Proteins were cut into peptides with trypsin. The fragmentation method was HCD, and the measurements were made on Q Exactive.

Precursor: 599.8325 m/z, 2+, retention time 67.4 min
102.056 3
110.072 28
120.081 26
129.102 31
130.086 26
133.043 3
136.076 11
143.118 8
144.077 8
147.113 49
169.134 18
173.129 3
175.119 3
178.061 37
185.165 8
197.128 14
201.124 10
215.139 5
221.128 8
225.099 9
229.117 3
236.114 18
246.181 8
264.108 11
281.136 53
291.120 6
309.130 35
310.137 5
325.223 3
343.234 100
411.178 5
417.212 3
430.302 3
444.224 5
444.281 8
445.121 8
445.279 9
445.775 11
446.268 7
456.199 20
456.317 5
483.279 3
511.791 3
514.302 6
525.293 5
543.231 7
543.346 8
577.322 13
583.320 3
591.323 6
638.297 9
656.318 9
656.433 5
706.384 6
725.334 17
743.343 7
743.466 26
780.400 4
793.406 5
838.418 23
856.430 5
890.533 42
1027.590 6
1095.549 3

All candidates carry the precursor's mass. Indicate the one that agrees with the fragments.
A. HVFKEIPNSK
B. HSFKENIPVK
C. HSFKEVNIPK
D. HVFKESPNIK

B, which is HSFKENIPVK. b and y ions matched in the spectrum: 1 for A, 7 for B, 2 for C and 1 for D.

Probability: 0.99
Matched peaks:
  147.113 y1+
  246.181 y2+
  343.234 y3+
  456.317 y4+
  225.099 b2+
  743.343 b6+
  856.430 b7+
  129.102 y1-H2O+
  130.086 y1-NH3+
  325.223 y3-H2O+
  725.334 b6-H2O+
  838.418 b7-H2O+
  591.323 precursor-NH3++
  102.056 immonium E
  110.072 immonium H
  120.081 immonium F